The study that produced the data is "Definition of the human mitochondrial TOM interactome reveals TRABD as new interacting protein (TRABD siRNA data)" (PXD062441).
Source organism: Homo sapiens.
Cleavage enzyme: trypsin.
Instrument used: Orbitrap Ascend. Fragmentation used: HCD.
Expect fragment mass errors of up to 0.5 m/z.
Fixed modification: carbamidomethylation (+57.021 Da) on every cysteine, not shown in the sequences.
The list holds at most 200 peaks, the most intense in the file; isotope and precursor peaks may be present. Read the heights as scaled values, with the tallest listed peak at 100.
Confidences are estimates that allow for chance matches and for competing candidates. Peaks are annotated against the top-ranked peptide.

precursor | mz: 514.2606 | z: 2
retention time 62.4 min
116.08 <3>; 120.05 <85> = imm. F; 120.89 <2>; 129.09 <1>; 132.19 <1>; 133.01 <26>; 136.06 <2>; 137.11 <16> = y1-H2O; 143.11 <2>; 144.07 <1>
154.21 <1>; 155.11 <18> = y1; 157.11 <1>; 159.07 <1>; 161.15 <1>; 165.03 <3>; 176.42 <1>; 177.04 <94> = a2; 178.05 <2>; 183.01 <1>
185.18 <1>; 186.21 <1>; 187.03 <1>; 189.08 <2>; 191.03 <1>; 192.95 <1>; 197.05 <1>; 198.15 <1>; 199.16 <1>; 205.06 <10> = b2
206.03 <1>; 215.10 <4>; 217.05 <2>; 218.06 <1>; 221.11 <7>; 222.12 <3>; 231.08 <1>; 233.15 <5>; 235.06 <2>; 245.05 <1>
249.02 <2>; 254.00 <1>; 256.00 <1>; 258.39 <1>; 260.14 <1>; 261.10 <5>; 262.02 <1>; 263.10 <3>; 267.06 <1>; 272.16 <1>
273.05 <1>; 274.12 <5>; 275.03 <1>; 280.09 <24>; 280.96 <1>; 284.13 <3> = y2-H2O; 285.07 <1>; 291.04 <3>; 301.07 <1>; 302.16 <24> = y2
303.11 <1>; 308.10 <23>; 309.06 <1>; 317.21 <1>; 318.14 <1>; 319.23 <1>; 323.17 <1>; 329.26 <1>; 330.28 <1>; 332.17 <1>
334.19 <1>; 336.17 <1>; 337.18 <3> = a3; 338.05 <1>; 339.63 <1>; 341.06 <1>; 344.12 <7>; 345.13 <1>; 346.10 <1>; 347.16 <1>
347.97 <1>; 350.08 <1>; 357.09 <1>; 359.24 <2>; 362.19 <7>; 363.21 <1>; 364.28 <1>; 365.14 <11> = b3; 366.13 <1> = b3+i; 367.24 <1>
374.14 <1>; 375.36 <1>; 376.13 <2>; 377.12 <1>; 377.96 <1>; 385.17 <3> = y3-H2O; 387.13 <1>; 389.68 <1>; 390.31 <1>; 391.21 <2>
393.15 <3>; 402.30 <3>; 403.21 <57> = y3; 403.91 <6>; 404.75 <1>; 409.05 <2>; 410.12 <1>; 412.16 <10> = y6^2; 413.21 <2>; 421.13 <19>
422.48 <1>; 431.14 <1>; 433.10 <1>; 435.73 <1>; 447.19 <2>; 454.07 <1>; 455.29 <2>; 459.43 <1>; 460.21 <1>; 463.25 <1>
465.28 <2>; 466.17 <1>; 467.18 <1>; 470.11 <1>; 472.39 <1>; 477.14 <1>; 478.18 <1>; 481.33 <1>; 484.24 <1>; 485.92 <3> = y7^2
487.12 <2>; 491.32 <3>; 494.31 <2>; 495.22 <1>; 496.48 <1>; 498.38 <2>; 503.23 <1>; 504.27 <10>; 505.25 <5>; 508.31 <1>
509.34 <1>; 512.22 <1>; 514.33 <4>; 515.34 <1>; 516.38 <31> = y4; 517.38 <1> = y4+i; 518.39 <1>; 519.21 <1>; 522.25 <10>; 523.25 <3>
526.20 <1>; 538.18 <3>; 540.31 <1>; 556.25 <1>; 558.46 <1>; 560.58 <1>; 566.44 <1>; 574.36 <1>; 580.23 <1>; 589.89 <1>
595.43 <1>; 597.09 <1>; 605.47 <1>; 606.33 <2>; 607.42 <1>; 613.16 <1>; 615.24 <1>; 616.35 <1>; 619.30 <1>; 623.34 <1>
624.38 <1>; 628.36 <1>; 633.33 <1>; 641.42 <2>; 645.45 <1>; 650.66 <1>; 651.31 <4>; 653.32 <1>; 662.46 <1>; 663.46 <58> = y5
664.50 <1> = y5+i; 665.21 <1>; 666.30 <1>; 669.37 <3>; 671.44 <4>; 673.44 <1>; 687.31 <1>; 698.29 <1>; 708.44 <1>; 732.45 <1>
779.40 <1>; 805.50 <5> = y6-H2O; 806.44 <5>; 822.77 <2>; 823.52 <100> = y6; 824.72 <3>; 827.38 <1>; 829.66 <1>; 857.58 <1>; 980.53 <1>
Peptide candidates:
- GFCFITFK(+8), probability 0.99
Monoisotopic mass: 1026.5088 Da
Share of listed intensity explained: 60%
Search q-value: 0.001
Protein: Heterogeneous nuclear ribonucleoprotein D0 (HNRNPD, Q14103)
Position in protein: 224-231
Taxon: Homo sapiens
Residues whose order the peaks leave open: none